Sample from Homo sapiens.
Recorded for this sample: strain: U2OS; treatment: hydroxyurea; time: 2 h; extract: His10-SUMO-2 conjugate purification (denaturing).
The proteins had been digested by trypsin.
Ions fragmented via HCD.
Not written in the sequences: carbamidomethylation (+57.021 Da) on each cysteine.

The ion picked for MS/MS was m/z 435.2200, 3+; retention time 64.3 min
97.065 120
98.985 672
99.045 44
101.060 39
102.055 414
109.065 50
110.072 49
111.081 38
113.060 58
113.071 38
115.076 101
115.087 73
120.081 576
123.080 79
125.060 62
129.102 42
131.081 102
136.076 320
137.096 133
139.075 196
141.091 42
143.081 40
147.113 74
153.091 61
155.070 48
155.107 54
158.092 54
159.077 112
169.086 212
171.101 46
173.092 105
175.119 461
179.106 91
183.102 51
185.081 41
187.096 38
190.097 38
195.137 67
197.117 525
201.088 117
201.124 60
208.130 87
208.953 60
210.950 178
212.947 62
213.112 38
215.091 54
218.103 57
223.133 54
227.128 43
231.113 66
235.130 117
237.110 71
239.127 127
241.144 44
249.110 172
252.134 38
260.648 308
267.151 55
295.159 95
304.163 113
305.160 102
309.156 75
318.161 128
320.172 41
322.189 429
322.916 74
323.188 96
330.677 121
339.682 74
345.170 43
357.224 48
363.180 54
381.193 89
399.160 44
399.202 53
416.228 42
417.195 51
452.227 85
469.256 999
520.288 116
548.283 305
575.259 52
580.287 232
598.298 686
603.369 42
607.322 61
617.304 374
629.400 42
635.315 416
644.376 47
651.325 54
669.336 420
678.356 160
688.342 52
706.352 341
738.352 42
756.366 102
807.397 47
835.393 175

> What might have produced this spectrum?
YRDISAEFFR 0.99

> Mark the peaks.
469.256 is y3, 598.298 is y4, 120.081 is imm F, 175.119 is y1, 322.189 is y2, 669.336 is y5, 635.315 is b5, 102.055 is imm E, 617.304 is b5-H2O, 706.352 is b6, 136.076 is imm Y, 548.283 is b4, 580.287 is y4-H2O, 835.393 is b7, 678.356 is a6, 318.161 is b5++, 201.088 is internal AE, 235.130 is y3++, 520.288 is a4, 159.077 is internal SA, 173.092 is internal AE-CO, 131.081 is internal SA-CO, 305.160 is y2-NH3, 756.366 is y6, 452.227 is y3-NH3, 309.156 is b5-H2O++, 607.322 is a5, 201.124 is internal IS, 218.103 is b3++, 651.325 is y5-H2O, 158.092 is y1-NH3, 688.342 is b6-H2O, 807.397 is a7, 345.170 is b6-NH3++, 738.352 is y6-H2O, 320.172 is b2

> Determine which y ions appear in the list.
y1, y2, y3, y4, y5 and y6.